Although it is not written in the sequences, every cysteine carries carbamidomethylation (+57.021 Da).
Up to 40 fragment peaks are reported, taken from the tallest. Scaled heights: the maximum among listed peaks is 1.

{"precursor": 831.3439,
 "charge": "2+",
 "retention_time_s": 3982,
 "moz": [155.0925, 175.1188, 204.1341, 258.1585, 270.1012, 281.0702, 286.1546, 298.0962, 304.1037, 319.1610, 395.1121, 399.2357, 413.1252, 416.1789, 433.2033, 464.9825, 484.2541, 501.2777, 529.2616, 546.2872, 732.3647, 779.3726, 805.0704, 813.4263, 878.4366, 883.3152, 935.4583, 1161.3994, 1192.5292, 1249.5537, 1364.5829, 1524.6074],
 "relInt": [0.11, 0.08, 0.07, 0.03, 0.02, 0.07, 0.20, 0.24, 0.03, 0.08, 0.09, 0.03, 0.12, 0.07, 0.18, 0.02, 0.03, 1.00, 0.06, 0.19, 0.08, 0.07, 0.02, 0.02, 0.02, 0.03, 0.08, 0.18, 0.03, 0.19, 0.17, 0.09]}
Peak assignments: y1+ (175.12) | a2+ (270.10) | b2+ (298.10) | b3-H2O+ (395.11) | b3+ (413.13) | y5-NH3+ (484.25) | y5+ (501.28) | y7+ (779.37) | y8+ (878.44) | b8+ (883.32) | y9+ (935.46) | b10+ (1161.40) | y11+ (1192.53) | y12+ (1249.55) | y13+ (1364.58) | y14+ (1524.61)
Possible identities:
- HCDGPCGVYDPASAR (confidence 99%)
Modifications: only the fixed ones
Monoisotopic mass: 1660.6722 Da
Precursor error: +0.6 ppm
Intensity explained: 66%
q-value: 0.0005
Observed mass: 1660.673 Da

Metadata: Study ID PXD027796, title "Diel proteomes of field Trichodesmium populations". The sample: organism: Trichodesmium; material: colonies of mixed morphology; setting: open ocean surface, subtropical Atlantic; extract: SDS protein extract, tryptic digest. Protease used: trypsin. Data acquired on Q Exactive HF.